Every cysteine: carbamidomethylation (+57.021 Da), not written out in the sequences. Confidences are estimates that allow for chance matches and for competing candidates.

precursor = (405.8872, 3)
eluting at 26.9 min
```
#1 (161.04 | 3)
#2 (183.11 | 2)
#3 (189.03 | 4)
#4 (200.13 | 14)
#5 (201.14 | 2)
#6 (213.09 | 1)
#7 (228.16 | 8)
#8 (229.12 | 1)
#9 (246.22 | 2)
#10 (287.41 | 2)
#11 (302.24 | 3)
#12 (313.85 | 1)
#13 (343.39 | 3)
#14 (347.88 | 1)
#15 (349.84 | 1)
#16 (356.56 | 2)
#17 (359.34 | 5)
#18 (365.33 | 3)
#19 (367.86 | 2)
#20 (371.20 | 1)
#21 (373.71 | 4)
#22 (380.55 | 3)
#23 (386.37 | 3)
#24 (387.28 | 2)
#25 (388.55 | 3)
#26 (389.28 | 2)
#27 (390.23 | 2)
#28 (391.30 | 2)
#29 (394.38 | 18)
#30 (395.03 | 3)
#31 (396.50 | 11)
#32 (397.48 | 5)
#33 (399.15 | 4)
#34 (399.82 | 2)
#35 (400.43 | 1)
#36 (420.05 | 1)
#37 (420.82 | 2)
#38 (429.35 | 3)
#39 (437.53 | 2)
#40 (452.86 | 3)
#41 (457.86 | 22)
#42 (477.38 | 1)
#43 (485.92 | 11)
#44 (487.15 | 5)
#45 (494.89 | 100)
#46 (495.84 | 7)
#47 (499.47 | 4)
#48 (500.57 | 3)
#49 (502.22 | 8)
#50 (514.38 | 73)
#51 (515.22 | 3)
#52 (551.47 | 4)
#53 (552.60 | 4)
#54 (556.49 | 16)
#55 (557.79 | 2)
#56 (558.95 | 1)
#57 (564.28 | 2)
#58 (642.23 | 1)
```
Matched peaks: 200.13: a2, 246.22: y2, 365.33: b6++, 485.92: b8++ or y8-H2O++, 494.89: y8++, 551.47: y9++
First choice: NIDRETQLAR
Assignment confidence: 98%
PTMs: none; Formula: C49H86N18O18; Mass error: +2.5 ppm; Explained intensity: 33%; Backbone bonds with an ion: 4 of 9; Residues whose order the peaks leave open: D3-T6, Q7-L8, A9-R10

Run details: The sample derives from Magallana gigas. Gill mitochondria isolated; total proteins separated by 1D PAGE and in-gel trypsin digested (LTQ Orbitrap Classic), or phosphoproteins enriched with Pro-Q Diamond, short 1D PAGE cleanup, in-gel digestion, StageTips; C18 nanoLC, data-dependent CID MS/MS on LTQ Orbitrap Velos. The peptides come from proteins digested with trypsin. Dissociation method: CID. The fragment scans are low resolution (about ±0.5 m/z).